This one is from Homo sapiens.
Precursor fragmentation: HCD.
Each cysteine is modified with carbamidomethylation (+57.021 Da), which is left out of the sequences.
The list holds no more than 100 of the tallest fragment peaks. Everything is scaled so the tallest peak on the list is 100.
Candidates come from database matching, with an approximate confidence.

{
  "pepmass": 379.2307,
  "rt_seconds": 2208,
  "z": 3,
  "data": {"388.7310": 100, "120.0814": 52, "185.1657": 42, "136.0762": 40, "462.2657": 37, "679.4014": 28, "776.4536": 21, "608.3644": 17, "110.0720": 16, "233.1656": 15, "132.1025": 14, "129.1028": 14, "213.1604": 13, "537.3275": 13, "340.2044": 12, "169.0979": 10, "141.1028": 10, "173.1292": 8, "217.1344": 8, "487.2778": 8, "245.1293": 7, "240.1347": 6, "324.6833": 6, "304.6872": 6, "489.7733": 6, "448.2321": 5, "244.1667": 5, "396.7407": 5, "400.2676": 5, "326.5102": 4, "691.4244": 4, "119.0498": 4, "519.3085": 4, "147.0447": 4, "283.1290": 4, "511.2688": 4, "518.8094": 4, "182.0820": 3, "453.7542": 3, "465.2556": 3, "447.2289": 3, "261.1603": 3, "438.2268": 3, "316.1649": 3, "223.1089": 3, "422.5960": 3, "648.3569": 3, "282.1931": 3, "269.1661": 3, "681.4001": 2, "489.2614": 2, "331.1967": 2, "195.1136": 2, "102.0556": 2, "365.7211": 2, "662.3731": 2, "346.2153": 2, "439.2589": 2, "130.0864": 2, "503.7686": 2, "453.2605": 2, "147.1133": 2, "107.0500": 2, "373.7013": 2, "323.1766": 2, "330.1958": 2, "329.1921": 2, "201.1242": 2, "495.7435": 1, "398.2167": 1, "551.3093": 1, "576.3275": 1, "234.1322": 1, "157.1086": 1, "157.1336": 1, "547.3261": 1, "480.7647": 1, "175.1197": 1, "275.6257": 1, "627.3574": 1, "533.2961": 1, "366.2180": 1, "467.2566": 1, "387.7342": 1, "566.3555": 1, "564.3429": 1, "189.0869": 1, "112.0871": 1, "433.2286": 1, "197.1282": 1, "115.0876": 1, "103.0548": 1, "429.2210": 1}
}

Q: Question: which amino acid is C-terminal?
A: K = lysine.

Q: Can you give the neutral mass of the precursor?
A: That works out to 1134.670 Da: (m/z − 1.00728) × 3.

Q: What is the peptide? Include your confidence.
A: VLFPAAHRPK
ID confidence: high, 99%
Alternative assignments: none in contention

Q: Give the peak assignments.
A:
388.7310	y7++
120.0814	imm(F)
185.1657	a2
462.2657	y8++
679.4014	y6
776.4536	y7
608.3644	y5
110.0720	imm(H)
233.1656	LF-CO internal
129.1028	y1-H2O
213.1604	b2
537.3275	y4
340.2044	y6++
169.0979	PA internal
141.1028	PA-CO internal
217.1344	FP-CO internal
245.1293	FP internal
240.1347	PAA internal
304.6872	y5++
244.1667	y2
400.2676	y3
519.3085	y9++ M+1
518.8094	y9++
453.7542	y8-NH3++
261.1603	LF internal
316.1649	FPA internal
269.1661	y4++
662.3731	y6-NH3
130.0864	y1-NH3
147.1133	y1
533.2961	PAAHR internal
112.0871	imm(R-NH3)